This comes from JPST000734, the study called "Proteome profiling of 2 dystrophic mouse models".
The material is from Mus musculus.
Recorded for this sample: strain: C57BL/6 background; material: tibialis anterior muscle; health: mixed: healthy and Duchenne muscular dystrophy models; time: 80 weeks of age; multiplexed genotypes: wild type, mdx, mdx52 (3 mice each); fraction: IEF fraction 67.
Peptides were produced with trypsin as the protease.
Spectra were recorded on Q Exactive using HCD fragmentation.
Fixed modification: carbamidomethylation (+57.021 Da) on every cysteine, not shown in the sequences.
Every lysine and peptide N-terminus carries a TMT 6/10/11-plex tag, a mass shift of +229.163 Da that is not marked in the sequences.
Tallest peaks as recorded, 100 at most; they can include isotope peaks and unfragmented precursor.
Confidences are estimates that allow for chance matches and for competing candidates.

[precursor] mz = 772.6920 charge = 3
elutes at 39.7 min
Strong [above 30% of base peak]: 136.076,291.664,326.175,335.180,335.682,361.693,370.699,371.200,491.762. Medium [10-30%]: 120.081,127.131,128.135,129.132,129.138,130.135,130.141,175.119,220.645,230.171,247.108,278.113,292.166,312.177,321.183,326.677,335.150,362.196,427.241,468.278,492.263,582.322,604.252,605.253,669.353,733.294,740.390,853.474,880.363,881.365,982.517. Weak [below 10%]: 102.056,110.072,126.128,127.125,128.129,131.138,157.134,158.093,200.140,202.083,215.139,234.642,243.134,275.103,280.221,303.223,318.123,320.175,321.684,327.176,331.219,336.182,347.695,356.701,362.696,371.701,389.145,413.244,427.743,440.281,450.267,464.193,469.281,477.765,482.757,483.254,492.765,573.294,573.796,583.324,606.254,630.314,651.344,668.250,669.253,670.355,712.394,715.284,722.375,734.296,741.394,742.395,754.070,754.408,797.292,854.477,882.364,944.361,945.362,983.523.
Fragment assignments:
- 175.12: y1
- 335.15: y2
- 464.19: y3
- 668.25: y5
- 797.29: y6
- 944.36: y7
- 331.22: b1
- 468.28: b2
- 234.64: b2²⁺
- 582.32: b3
- 291.66: b3²⁺
- 669.35: b4
- 335.18: b4²⁺
- 740.39: b5
- 370.70: b5²⁺
- 853.47: b6
- 427.24: b6²⁺
- 982.52: b7
- 491.76: b7²⁺
- 573.29: b8²⁺
- 630.31: b9²⁺
- 158.09: y1-NH3
- 318.12: y2-NH3
- 604.25: y5-CH4SO
- 733.29: y6-CH4SO
- 880.36: y7-CH4SO
- 450.27: b2-H2O
- 651.34: b4-H2O
- 326.18: b4-H2O²⁺
- 722.38: b5-H2O
- 361.69: b5-H2O²⁺
- 482.76: b7-H2O²⁺
- 483.25: b7-NH3²⁺
- 303.22: a1
- 440.28: a2
- 712.39: a5
- 202.08: internal-NS
- 215.14: internal-LE-CO
- 243.13: internal-LE
- 278.11: internal-YN
- 102.06: E immonium
- 110.07: H immonium
- 120.08: F immonium
- 136.08: Y immonium
- 230.17: cleaved tag
- 126.13: reporter ion
- 127.13: reporter ion
- 127.13: reporter ion
- 128.13: reporter ion
- 128.14: reporter ion
- 129.13: reporter ion
- 129.14: reporter ion
- 130.14: reporter ion
- 130.14: reporter ion
- 131.14: reporter ion
- 292.17: b3²⁺ isotope
- 326.68: b4-H2O²⁺ isotope
- 327.18: b4-H2O²⁺ 2nd isotope
- 335.68: b4²⁺ isotope
- 336.18: b4²⁺ 2nd isotope
- 362.20: b5-H2O²⁺ isotope
- 362.70: b5-H2O²⁺ 2nd isotope
- 371.20: b5²⁺ isotope
- 371.70: b5²⁺ 2nd isotope
- 427.74: b6²⁺ isotope
- 469.28: b2 isotope
- 492.26: b7²⁺ isotope
- 492.77: b7²⁺ 2nd isotope
- 573.80: b8²⁺ isotope
- 583.32: b3 isotope
- 605.25: y5-CH4SO isotope
- 606.25: y5-CH4SO 2nd isotope
- 669.25: y5 isotope
- 670.36: b4 isotope
- 734.30: y6-CH4SO isotope
- 741.39: b5 isotope
- 742.40: b5 2nd isotope
- 854.48: b6 isotope
- 881.37: y7-CH4SO isotope
- 882.36: y7-CH4SO 2nd isotope
- 945.36: y7 isotope
- 983.52: b7 isotope
Candidate: THNSALEYNIFEGM[Oxidation]ECR
Certainty: confident, 99%
Close rivals: none found
Molecular formula: C95[13C]4H151N26[15N]O33S2
Precursor mass error: +1.2 ppm
Bond coverage: 15 of 16
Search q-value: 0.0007
From protein: Dihydropyrimidinase-related protein 2 (Dpysl2, O08553)
Residues: 424-440